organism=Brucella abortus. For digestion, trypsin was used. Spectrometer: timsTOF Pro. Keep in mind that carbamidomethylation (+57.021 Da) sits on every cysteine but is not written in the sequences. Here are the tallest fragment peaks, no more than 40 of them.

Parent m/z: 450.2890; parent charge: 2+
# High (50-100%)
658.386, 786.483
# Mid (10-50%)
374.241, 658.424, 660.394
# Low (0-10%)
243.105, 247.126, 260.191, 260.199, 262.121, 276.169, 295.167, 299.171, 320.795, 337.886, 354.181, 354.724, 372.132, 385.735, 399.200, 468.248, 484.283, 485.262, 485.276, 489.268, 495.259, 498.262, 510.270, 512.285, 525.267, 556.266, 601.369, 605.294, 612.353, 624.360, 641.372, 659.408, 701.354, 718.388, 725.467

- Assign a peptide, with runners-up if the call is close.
  IKGVQNLK (99%)

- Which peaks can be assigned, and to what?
  260.199: y2, 374.241: y3, 399.200: int. GVQN, 485.276: y4-NH3, 601.369: y5, 641.372: y6-NH3, 658.386: y6, 786.483: y7